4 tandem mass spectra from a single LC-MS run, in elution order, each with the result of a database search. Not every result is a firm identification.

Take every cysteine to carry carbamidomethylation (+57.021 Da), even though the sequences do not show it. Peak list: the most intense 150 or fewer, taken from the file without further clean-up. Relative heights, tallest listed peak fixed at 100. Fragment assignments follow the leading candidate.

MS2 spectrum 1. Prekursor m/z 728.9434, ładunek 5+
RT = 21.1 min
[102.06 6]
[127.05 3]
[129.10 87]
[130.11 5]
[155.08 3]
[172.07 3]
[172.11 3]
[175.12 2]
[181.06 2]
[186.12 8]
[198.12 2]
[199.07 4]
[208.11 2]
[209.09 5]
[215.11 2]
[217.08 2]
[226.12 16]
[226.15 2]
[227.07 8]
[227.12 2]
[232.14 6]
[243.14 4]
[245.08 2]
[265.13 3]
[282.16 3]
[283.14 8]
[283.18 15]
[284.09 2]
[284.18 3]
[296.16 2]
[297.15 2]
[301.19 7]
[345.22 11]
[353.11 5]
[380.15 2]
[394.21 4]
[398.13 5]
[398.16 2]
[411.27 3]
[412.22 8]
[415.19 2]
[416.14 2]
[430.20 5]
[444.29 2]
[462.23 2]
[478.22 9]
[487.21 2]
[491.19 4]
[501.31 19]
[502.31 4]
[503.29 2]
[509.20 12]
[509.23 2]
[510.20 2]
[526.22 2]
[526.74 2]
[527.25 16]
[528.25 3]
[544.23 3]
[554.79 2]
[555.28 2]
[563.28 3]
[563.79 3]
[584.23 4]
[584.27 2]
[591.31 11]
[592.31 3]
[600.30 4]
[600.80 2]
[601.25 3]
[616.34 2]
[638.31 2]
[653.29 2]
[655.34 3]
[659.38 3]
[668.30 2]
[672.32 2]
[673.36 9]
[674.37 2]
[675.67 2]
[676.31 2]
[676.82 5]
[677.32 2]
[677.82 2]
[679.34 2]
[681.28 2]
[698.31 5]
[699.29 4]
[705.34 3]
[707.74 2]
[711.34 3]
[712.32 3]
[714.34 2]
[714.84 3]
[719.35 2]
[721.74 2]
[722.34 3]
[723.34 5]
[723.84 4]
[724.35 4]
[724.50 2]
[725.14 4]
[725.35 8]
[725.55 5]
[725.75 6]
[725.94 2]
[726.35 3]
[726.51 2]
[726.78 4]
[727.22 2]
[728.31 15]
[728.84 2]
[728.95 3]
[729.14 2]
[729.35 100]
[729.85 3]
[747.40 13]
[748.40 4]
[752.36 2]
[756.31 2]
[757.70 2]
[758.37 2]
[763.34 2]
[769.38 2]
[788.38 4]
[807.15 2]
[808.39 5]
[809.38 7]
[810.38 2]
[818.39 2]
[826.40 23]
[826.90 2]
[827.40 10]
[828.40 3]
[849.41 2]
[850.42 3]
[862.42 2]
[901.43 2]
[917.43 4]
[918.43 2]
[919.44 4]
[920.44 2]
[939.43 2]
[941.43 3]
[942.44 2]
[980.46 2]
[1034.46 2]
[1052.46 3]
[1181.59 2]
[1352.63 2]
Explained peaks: 175.12 -> y1 | 232.14 -> y2 | 345.22 -> y3 | 1352.63 -> y12 | 676.82 -> y12^2 | 705.34 -> y13^2 | 1052.46 -> b10 | 215.11 -> y2-NH3 | 668.30 -> y12-NH3^2 | 297.15 -> b3-H2O | 1034.46 -> b10-H2O | 725.14 -> parent-NH3^5 | 102.06 -> imm E | 677.32 -> y12^2 M+1 | 677.82 -> y12^2 M+2 | 725.35 -> parent-NH3^5 M+1 | 725.55 -> parent-NH3^5 M+2 | 725.75 -> parent-NH3^5 M+3
Peptide candidates: {"VSQM[Oxidation]FAEATATLQSFQNEVMGFIEEGEATMLGR selected as M+2": 0.30}

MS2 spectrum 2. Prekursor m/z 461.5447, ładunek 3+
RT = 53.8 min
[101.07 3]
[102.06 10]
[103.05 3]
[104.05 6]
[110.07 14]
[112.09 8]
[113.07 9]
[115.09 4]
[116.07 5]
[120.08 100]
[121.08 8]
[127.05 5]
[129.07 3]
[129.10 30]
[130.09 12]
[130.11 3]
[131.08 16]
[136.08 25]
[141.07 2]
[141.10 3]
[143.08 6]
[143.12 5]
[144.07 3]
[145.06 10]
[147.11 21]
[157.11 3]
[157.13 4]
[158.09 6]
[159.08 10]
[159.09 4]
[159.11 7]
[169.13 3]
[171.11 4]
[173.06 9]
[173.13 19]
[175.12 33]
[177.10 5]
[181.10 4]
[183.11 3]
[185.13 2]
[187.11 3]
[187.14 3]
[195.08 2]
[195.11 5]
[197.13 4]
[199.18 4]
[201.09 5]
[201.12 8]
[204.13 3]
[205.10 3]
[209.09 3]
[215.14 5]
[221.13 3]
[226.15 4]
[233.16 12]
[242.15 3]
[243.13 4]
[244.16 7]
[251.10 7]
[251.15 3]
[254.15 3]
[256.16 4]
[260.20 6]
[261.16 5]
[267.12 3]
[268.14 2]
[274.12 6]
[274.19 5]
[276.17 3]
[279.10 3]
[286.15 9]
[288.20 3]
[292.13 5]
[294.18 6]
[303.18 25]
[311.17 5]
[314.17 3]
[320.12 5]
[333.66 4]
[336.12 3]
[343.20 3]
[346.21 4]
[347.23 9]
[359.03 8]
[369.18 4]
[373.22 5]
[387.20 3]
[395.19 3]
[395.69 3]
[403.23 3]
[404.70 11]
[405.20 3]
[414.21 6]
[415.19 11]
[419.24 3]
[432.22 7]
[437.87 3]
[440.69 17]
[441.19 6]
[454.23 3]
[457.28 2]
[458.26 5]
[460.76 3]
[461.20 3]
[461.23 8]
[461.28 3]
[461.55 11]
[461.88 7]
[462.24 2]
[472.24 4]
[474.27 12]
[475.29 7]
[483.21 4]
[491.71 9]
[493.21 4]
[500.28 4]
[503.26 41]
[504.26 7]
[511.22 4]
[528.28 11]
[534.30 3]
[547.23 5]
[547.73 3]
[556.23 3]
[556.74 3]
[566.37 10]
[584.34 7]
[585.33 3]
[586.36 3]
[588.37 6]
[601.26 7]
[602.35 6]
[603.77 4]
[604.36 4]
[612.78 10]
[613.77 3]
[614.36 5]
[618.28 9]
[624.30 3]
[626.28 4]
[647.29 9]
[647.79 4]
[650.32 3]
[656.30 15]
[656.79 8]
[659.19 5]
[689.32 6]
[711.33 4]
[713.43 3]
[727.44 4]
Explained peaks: no assignments
Peptide candidates: no peptide assigned

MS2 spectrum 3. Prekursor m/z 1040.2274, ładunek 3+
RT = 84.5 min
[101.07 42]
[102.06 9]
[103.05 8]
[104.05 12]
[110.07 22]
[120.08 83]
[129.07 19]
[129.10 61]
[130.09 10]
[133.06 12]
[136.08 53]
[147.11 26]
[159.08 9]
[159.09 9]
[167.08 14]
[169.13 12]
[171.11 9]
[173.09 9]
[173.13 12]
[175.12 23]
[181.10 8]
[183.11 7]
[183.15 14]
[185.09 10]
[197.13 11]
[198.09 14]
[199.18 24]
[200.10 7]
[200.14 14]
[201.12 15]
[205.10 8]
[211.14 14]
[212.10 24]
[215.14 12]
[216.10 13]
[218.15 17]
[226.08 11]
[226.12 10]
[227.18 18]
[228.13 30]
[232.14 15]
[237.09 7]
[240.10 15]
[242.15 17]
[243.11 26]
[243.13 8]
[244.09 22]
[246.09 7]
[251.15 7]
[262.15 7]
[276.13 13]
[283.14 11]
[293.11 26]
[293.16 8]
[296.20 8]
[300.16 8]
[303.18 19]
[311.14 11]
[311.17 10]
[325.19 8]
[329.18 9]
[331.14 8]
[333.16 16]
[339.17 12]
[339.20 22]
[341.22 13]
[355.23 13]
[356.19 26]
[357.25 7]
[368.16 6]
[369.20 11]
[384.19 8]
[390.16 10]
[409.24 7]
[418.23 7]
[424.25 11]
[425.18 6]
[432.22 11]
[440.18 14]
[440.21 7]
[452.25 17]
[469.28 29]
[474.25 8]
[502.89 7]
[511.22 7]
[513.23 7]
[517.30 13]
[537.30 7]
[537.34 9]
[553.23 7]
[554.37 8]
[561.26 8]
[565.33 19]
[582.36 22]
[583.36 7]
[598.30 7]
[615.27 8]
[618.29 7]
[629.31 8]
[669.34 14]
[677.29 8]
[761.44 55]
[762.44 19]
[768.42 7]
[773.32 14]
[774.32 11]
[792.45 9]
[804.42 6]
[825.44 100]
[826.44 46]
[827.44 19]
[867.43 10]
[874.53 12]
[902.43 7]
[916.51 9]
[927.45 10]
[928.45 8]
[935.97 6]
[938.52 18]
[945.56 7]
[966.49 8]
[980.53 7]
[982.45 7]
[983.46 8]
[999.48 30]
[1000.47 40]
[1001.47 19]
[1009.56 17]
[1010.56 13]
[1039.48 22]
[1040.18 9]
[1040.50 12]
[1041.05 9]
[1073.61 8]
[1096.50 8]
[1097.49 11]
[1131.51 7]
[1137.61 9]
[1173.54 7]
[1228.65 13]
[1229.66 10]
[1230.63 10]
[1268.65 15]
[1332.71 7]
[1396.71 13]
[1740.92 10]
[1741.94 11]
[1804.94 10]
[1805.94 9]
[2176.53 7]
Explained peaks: 175.12 -> y1 | 232.14 -> y2 | 369.20 -> y3 | 629.31 -> y5 | 825.44 -> y7 | 1009.56 -> y9 | 1137.61 -> y10 | 1268.65 -> y11 | 1396.71 -> y12 | 1804.94 -> y16 | 227.18 -> b2 | 355.23 -> b3 | 469.28 -> b4 | 582.36 -> b5 | 938.52 -> b9 | 761.44 -> y7-CH4SO | 874.53 -> y8-CH4SO | 945.56 -> y9-CH4SO | 1073.61 -> y10-CH4SO | 1332.71 -> y12-CH4SO | 452.25 -> b4-NH3 | 565.33 -> b5-NH3 | 792.45 -> b7-H2O | 199.18 -> a2 | 554.37 -> a5 | 244.09 -> int DAG | 276.13 -> int AGF | 300.16 -> int LDA | 325.19 -> int QVP | 331.14 -> int MQA | 333.16 -> int GFQ | 339.20 -> int PIQ | 341.22 -> int NIL | 356.19 -> int LQN | 409.24 -> int PTPI | 432.22 -> int GFQV | 537.30 -> int PTPIQ | 598.30 -> int PIQMQ | 669.34 -> int PIQMQA | 101.07 -> imm Q | 104.05 -> imm M | 110.07 -> imm H | 120.08 -> imm F | 583.36 -> b5 M+1 | 762.44 -> y7-CH4SO M+1 | 826.44 -> y7 M+1 | 827.44 -> y7 M+2 | 1010.56 -> y9 M+1 | 1805.94 -> y16 M+1
Peptide candidates: {"LLQNILDAGFQVPTPIQMQAIPVM[Oxidation]LHGR selected as M+2": 0.90, "LLQNILDAGFQ[Deamidated]VPTPIQMQAIPVM[Oxidation]LHGR selected as M+1": 0.10}
The extra dalton could be deamidation or an isotope peak.
Share of listed intensity explained: 43%

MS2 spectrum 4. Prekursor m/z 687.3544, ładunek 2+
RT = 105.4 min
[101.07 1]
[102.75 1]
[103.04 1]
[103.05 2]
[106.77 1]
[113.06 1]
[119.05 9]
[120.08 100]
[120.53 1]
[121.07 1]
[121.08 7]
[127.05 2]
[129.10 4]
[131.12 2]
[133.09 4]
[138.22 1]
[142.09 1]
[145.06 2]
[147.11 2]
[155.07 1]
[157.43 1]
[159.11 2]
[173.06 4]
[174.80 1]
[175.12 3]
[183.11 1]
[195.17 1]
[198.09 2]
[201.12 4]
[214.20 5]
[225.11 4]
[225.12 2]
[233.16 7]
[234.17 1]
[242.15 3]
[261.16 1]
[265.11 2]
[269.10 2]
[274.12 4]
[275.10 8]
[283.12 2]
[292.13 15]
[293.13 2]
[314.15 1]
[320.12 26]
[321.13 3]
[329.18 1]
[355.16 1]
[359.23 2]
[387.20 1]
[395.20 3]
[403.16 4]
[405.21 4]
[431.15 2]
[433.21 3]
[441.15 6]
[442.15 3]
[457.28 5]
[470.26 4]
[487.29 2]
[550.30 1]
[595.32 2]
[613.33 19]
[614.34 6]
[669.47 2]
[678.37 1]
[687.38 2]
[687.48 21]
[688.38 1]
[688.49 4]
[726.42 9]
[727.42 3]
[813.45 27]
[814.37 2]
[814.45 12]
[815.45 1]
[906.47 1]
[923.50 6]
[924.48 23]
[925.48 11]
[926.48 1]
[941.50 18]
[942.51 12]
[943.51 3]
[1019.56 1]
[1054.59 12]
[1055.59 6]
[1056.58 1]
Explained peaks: 147.11 -> y1 | 941.50 -> y8 | 1054.59 -> y9 | 173.06 -> b2 | 320.12 -> b3 | 433.21 -> b4 | 129.10 -> y1-H2O | 613.33 -> y5-H2O | 923.50 -> y8-H2O | 924.48 -> y8-NH3 | 145.06 -> a2 | 292.13 -> a3 | 405.21 -> a4 | 233.16 -> int FL-CO | 261.16 -> int FL | 101.07 -> imm Q | 120.08 -> imm F | 121.08 -> imm F M+1 | 234.17 -> int FL-CO M+1 | 293.13 -> a3 M+1 | 321.13 -> b3 M+1 | 614.34 -> y5-H2O M+1 | 925.48 -> y8-NH3 M+1 | 926.48 -> y8-NH3 M+2 | 942.51 -> y8 M+1 | 943.51 -> y8 M+2 | 1055.59 -> y9 M+1
Peptide candidates: {"GDFLNVPLEQNK": 0.50}

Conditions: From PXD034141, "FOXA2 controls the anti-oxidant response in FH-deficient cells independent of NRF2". Sample organism: Mus musculus. Proteins were subjected to digestion with trypsin. Acquisition details: instrument Q Exactive HF, fragmentation HCD.